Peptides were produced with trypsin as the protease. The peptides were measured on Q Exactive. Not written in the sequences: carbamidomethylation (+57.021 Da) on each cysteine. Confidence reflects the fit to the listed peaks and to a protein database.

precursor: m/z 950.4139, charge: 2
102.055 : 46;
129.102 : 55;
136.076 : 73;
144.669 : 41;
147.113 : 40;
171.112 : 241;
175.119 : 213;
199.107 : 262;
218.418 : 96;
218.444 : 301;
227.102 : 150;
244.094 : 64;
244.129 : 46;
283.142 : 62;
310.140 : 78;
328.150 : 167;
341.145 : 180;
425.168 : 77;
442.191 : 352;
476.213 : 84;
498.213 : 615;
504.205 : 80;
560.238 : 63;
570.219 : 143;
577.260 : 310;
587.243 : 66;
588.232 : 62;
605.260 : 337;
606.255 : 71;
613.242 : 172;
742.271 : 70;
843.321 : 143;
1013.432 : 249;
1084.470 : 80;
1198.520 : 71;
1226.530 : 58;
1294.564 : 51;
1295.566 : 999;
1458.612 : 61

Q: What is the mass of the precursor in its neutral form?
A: 1898.813 Da = 2 × (m/z − 1.00728).

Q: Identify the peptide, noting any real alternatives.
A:
* TPENYPNAGLTEN[+0.9840]YCR | 0.99

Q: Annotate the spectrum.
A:
m/z 175.119: y1
m/z 498.213: y3
m/z 613.242: y4
m/z 742.271: y5
m/z 843.321: y6
m/z 1013.432: y8
m/z 1084.470: y9
m/z 1198.520: y10
m/z 1295.566: y11
m/z 1458.612: y12
m/z 199.107: b2
m/z 328.150: b3
m/z 442.191: b4
m/z 605.260: b5
m/z 310.140: b3-H2O
m/z 425.168: b4-NH3
m/z 587.243: b5-H2O
m/z 588.232: b5-NH3
m/z 171.112: a2
m/z 577.260: a5
m/z 227.102: internal PE
m/z 244.094: internal EN
m/z 283.142: internal PNA
m/z 341.145: internal PEN
m/z 504.205: internal PENY
m/z 102.055: imm(E)
m/z 136.076: imm(Y)

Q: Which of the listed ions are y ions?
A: y1, y3, y4, y5, y6, y8, y9, y10, y11 and y12.

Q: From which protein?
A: Apolipoprotein(a) (LPA, P08519), residues 1537 to 1552.